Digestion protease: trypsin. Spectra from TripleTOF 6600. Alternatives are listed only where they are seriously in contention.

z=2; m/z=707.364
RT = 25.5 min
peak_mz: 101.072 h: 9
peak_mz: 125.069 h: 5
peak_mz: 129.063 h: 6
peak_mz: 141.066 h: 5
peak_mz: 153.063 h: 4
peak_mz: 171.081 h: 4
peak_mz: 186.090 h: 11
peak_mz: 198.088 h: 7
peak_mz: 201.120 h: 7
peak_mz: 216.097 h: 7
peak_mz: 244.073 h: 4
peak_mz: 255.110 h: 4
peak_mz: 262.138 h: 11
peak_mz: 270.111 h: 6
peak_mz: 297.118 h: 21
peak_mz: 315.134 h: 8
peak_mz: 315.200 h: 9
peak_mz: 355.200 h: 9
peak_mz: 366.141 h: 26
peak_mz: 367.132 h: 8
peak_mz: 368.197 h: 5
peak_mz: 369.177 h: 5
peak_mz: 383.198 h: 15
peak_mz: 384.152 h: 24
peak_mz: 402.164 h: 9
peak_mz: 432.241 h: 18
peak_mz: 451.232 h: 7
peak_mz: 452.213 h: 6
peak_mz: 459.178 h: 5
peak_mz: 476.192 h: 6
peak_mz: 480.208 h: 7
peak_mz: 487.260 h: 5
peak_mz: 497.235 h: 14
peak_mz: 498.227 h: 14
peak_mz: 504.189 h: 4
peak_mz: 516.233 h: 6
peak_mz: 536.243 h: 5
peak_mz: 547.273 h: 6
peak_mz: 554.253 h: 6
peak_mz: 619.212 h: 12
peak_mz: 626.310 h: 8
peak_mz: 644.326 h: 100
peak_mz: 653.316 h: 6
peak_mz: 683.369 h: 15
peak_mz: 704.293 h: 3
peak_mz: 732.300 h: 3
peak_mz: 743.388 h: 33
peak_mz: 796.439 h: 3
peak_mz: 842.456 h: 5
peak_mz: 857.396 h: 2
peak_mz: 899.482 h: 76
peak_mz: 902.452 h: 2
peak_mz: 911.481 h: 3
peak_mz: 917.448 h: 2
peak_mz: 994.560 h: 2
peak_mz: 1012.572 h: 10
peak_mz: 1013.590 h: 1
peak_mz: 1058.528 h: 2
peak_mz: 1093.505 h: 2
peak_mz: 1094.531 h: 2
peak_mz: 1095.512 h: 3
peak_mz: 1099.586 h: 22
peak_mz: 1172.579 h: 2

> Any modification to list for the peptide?
No, none.

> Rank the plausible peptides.
- EGQSIGVVPDGIDK: almost certain

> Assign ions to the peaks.
101.072 immonium Q | 198.088 int QS-H2O | 216.097 int QS | 262.138 y2+ | 297.118 b3-H2O+ | 315.134 b3+ | 369.177 int VPDG | 384.152 b4-H2O+ | 402.164 b4+ | 432.241 y4+ | 497.235 b5-H2O+ | 498.227 b5-NH3+ | 547.273 y5+ | 554.253 b6-H2O+ | 626.310 y6-H2O+ | 644.326 y6+ | 653.316 b7-H2O+ | 743.388 y7+ | 842.456 y8+ | 899.482 y9+ | 994.560 y10-H2O+ | 1012.572 y10+ | 1099.586 y11+

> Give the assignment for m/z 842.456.
The peak at m/z 842.456 is assigned to y8+, which represents the last 8 residues (VVPDGIDK), charge 1+.

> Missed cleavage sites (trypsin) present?
Missed sites: 0.

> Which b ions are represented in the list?
b3 and b4.

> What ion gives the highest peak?
The identity of the m/z 644.326 peak is y6+: the last 6 residues (PDGIDK), charge 1+.